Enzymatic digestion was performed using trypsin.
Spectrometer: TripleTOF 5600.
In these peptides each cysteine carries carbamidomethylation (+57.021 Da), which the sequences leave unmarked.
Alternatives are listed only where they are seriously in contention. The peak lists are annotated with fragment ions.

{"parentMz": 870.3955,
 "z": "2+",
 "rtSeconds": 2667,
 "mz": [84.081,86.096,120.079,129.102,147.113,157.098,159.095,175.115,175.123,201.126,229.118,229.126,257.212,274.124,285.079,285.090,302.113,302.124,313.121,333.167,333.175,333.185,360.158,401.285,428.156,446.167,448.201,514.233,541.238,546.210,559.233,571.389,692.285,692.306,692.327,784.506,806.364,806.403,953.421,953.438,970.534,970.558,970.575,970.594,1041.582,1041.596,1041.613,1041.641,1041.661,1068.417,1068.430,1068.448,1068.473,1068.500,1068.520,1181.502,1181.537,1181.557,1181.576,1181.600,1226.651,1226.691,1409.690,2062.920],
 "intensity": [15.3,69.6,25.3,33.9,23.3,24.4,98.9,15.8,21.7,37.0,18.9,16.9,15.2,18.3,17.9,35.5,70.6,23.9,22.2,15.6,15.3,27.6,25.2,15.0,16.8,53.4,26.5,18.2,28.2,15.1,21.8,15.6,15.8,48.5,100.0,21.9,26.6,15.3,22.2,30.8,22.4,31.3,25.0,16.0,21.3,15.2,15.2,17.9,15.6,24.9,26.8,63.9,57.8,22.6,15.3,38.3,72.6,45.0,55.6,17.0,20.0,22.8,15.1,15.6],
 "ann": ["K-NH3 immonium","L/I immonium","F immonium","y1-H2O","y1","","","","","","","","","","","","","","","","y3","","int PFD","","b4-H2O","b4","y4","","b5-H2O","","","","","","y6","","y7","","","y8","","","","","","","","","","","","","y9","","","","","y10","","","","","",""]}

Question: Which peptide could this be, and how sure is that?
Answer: GSWDIIDFNPFDGEK - almost certain

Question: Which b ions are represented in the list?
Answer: b4.

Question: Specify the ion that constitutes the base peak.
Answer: m/z 692.327, ion y6, the last 6 residues (PFDGEK), charge 1+.